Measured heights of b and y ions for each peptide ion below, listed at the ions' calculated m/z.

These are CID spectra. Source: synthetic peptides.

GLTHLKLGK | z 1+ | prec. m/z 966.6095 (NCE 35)
317.218	1	y3+
409.219	7	b4+
445.313	9	y4+
522.303	53	b5+
558.397	6	y5+
650.398	31	b6+
695.456	8	y6+
763.482	100	b7+
796.504	9	y7+
820.504	50	b8+

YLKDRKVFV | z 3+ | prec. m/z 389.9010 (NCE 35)
118.086	4	y1+
203.128	1	b3++
265.155	7	y2+
277.155	12	b2+
324.713	30	y5++
338.692	1	b5++
364.223	2	y3+
382.227	7	y6++
402.740	5	b6++
405.250	1	b3+
446.274	100	y7++
452.274	18	b7++
492.318	2	y4+
502.816	77	y8++
520.277	12	b4+
525.808	85	b8++
648.419	3	y5+
676.378	1	b5+
763.446	2	y6+

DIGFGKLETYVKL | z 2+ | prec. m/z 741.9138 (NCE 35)
229.118	4	b2+
260.197	25	y2+
286.140	8	b3+
309.666	1	b6++
359.265	8	y3+
366.208	1	b7++
433.208	5	b4+
433.255	5	y7++
481.253	1	b9++
490.230	4	b5+
497.303	2	y8++
522.329	7	y4+
525.813	3	y9++
562.785	4	b10++
599.348	13	y10++
612.319	2	b11++
623.376	19	y5+
627.858	82	y11++
676.366	8	b12++
684.400	100	y12++
731.409	8	b7+
752.419	9	y6+
860.451	19	b8+
865.503	22	y7+
961.499	12	b9+
993.598	8	y8+
1050.619	35	y9+
1124.562	32	b10+
1197.688	4	y10+
1223.631	98	b11+
1254.709	15	y11+
1351.726	2	b12+

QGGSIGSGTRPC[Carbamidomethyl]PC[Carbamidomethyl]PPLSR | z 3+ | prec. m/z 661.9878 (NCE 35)
236.648	1	y4++
243.109	1	b3+
262.151	1	y2+
285.174	1	y5++
330.141	2	b4+
365.189	1	y6++
375.235	1	y3+
413.716	3	y7++
443.225	5	b5+
451.228	2	b10++
472.288	2	y4+
493.731	1	y8++
500.246	2	b6+
542.257	8	y9++
569.341	7	y5+
587.278	3	b7+
620.308	6	y10++
628.296	2	b13++
644.300	20	b8+
670.832	4	y11++
699.342	19	y12++
708.311	3	b14++
729.371	1	y6+
742.858	16	y13++
756.838	2	b15++
771.369	100	y14++
805.364	1	b16++
826.424	6	y7+
827.911	8	y15++
861.906	3	b17++
871.427	6	y16++
901.449	2	b10+
905.422	1	b18++
986.455	1	y8+
998.501	1	b11+
1083.507	2	y9+
1158.532	1	b12+
1239.609	1	y10+

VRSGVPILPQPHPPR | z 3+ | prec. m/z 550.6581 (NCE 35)
175.119	11	y1+
185.116	8	y3++
200.619	4	b4++
250.153	2	b5++
253.645	4	y4++
256.177	3	b2+
272.172	7	y2+
298.679	18	b6++
302.172	14	y5++
343.209	4	b3+
355.221	9	b7++
366.201	3	y6++
369.224	34	y3+
400.230	9	b4+
414.727	100	y7++
460.290	16	b9++
471.269	20	y8++
499.299	23	b5+
506.283	31	y4+
524.319	20	b10++
576.338	8	y10++
596.352	7	b6+
603.336	73	y5+
641.375	31	b12++
654.383	7	y12++
709.436	90	b7+
731.395	12	y6+
738.428	14	b14++
775.949	9	y14++
822.520	100	b8+
828.448	62	y7+
919.572	1	b9+
941.532	4	y8+
1047.631	9	b10+
1151.668	1	y10+
1281.743	1	b12+
1378.795	1	b13+

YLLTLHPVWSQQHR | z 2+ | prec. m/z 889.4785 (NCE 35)
277.155	1	b2+
312.178	1	y2+
390.239	1	b3+
419.745	1	b7++
440.236	2	y3+
469.279	1	b8++
470.741	1	y7++
491.286	3	b4+
519.267	2	y8++
562.319	1	b9++
568.295	1	y4+
587.797	5	y9++
604.370	2	b5+
605.835	1	b10++
644.339	4	y10++
655.327	5	y5+
694.863	5	y11++
733.893	1	b12++
741.429	28	b6+
751.405	7	y12++
802.423	1	b13++
807.947	2	y13++
838.482	1	b7+
841.406	9	y6+
937.551	4	b8+
940.475	4	y7+
1037.528	100	y8+
1123.630	3	b9+
1174.586	37	y9+
1210.662	1	b10+
1287.671	5	y10+
1338.720	1	b11+
1388.718	3	y11+
1466.779	1	b12+
1501.802	1	y12+
1603.838	4	b13+

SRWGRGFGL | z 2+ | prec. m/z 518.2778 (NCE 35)
189.123	10	y2+
244.124	16	b4++
244.140	16	b2+
275.161	1	y5++
322.175	19	b5++
336.192	4	y3+
350.686	6	b6++
393.213	4	y4+
396.711	5	y7++
424.220	5	b7++
430.220	18	b3+
452.730	100	b8++
474.762	14	y8++
487.241	13	b4+
549.314	3	y5+
606.336	21	y6+
643.342	3	b5+
700.364	1	b6+
792.415	62	y7+
847.432	1	b7+
904.454	9	b8+
948.516	1	y8+